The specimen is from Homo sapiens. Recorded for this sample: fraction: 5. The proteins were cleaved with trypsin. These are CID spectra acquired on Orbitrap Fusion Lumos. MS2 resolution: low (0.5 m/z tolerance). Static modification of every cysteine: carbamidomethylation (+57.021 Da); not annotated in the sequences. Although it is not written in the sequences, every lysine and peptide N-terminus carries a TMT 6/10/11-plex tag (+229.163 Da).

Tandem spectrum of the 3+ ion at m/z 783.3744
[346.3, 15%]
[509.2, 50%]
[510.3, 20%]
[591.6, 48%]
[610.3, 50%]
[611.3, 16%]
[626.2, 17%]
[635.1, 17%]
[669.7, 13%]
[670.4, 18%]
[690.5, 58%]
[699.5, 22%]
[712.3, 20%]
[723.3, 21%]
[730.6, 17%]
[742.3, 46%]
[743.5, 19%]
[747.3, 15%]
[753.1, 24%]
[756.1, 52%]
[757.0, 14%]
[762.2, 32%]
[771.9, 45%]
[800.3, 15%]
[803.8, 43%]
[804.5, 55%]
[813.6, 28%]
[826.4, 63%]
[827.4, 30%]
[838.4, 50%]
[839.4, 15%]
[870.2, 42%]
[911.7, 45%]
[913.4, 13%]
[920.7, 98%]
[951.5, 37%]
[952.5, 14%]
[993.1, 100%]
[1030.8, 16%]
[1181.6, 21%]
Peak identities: 346.3 -> y3+, 509.2 -> y4+, 610.3 -> y5+, 723.3 -> y6+, 838.4 -> y7+, 951.5 -> y8+, 762.2 -> y13++, 712.3 -> b4+, 826.4 -> b5+, 1181.6 -> b8+, 635.1 -> b9++, 699.5 -> b10++, 756.1 -> b11++, 813.6 -> b12++, 870.2 -> b13++, 920.7 -> b14++, 1030.8 -> b16++, 753.1 -> y13-H2O++, 690.5 -> b10-H2O++, 804.5 -> b12-H2O++, 911.7 -> b14-H2O++, 993.1 -> b15-H2O++, 747.3 -> b11-H2O++ or b11-NH3++, 510.3 -> y4+ isotope, 611.3 -> y5+ isotope, 827.4 -> b5+ isotope, 839.4 -> y7+ isotope, 952.5 -> y8+ isotope
Rank 1: GMFFNPEESELDLTYGNR - 0.99
Modifications: only the fixed ones
Calculated mass: 2347.0994 Da
Share of listed intensity explained: 77%
Bonds covered: 11 of 17
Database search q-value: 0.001
From protein: Glucose-6-phosphate 1-dehydrogenase (G6PD, P11413)
Species: Homo sapiens
Observed mass: 2347.101 Da
Cleavage: one end was not made by the enzyme
Order taken from the database: G1-F4, P6-E8, N17-R18